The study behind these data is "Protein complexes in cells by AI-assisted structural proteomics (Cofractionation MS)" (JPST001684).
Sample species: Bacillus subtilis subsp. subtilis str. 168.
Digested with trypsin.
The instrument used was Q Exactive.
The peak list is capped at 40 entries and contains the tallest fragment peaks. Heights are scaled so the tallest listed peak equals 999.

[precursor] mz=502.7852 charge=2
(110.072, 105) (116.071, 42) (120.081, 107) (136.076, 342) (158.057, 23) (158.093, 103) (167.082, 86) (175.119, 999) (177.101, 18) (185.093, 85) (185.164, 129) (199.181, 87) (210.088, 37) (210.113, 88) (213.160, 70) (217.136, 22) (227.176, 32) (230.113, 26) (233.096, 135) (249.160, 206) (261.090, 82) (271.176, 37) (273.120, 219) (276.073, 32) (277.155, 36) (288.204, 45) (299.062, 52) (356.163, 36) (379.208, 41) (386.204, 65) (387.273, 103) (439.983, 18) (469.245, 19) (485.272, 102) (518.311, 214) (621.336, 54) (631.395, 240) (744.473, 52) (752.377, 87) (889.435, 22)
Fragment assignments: 175.119 is y1+ +R; 288.204 is y2+ +L; 387.273 is y3+ +V; 518.311 is y4+ +M; 631.395 is y5+ +L; 744.473 is y6+ +I; 261.090 is b2+ +EM; 158.093 is y1-NH3+; 271.176 is y2-NH3+; 356.163 is b3-H2O+; 469.245 is b4-H2O+; 233.096 is a2+; 185.164 is VL-CO internal; 199.181 is IL-CO internal; 213.160 is VL internal; 227.176 is IL internal
Best candidate: EMILMVLR
Match probability: 99%
Mods: none; Molecular formula: C44H81N11O11S2; Theoretical neutral mass: 1003.5558 Da; Error: +0.0 ppm; Intensity explained: 55%; Cleavages seen: 6 of 7; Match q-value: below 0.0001; Protein match: SPbeta prophage-derived uncharacterized N-acetyltransferase YokL (yokL, O31995); Location: 105-112; Species: Bacillus subtilis